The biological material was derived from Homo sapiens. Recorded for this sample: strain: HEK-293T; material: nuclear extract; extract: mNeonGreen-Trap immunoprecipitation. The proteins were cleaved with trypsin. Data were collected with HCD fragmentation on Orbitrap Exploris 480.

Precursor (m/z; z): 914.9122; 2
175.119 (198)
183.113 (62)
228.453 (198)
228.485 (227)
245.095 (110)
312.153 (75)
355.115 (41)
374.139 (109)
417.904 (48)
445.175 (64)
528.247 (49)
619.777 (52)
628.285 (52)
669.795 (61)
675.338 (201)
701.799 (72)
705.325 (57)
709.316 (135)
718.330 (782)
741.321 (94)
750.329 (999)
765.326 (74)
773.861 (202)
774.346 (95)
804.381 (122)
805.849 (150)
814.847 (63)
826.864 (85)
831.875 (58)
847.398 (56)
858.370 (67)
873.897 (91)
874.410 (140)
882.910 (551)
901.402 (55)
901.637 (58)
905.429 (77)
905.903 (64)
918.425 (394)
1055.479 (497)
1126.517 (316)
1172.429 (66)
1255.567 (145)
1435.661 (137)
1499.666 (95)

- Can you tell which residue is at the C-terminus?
  R, that is, arginine.

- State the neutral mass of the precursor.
  That works out to 1827.810 Da: (m/z − 1.00728) × 2.

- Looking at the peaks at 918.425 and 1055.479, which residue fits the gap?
  The residue mass of histidine (H) is 137.059, which matches the gap of 137.054.

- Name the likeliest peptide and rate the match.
  ISEPM(ox)EAHNEGSNLER
Assignment confidence: 0.99

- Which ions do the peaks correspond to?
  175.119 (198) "y1+"
183.113 (62) "b2-H2O+"
228.453 (198) "none"
228.485 (227) "none"
245.095 (110) "internal-PM(ox)"
312.153 (75) "b3-H2O+"
355.115 (41) "none"
374.139 (109) "internal-EPM(ox)"
417.904 (48) "none"
445.175 (64) "internal-PM(ox)EA"
528.247 (49) "y9++"
619.777 (52) "y11-NH3++"
628.285 (52) "y11++"
669.795 (61) "none"
675.338 (201) "y6+"
701.799 (72) "y12++"
705.325 (57) "none"
709.316 (135) "none"
718.330 (782) "y13-CH4SO++"
741.321 (94) "y13-H2O++"
750.329 (999) "y13++"
765.326 (74) "none"
773.861 (202) "none"
774.346 (95) "b7+"
804.381 (122) "y7+"
805.849 (150) "y14-H2O++"
814.847 (63) "y14++"
826.864 (85) "none"
831.875 (58) "none"
847.398 (56) "b8-CH4SO+"
858.370 (67) "y15++"
873.897 (91) "none"
874.410 (140) "none"
882.910 (551) "prec-CH4SO++"
901.402 (55) "y8-NH3+"
901.637 (58) "none"
905.429 (77) "none"
905.903 (64) "prec-H2O++"
918.425 (394) "y8+"
1055.479 (497) "y9+"
1126.517 (316) "y10+"
1172.429 (66) "none"
1255.567 (145) "y11+"
1435.661 (137) "y13-CH4SO+"
1499.666 (95) "y13+"

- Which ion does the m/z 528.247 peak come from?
  Ion: y9++. m/z: 528.247. Corresponds to the last 9 residues (HNEGSNLER), charge 2+.